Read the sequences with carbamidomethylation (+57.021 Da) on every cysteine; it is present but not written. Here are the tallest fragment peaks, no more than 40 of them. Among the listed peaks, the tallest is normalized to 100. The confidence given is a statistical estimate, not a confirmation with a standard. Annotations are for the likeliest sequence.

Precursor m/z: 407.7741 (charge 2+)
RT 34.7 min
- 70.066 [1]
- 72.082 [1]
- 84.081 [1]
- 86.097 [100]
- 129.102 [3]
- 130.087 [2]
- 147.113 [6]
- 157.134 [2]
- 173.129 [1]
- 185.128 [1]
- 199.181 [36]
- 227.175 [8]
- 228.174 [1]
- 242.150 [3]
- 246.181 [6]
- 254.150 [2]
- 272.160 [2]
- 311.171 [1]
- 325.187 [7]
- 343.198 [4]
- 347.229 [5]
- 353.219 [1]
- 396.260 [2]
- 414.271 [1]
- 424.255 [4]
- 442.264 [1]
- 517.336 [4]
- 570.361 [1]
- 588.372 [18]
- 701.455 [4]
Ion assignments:
  147.113 y1 +K
  246.181 y2 +V
  347.229 y3 +T
  517.336 y5 +GL
  588.372 y6 +A
  701.455 y7 +L
  227.175 b2 +LL
  129.102 y1-H2O
  130.087 y1-NH3
  570.361 y6-H2O
  199.181 a2
  157.134 int(LA-CO)
  185.128 int(LA)
  242.150 int(LAG)
  254.150 int(GLT-H2O)
  272.160 int(GLT)
  343.198 int(AGLT)
  72.082 V immonium
  84.081 K-NH3 immonium
  86.097 L/I immonium
Assignment: LLAGLTVK
Match confidence: 99%
Formula: C38H71N9O10 | Theoretical neutral mass: 813.5324 Da | Share of listed intensity explained: 91% | Cleavages seen: 6 of 7 | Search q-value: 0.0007 | Observed mass: 813.534 Da | Order taken from the database: G4-L5

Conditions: The sample was sourced from Sus scrofa domesticus. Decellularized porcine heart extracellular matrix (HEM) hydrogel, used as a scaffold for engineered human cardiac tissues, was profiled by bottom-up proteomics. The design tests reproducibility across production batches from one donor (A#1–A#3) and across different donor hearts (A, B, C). Recorded for this sample: material: decellularized heart extracellular matrix hydrogel. The protease here was trypsin. Fragment spectra were generated by HCD and measured on Q Exactive HF.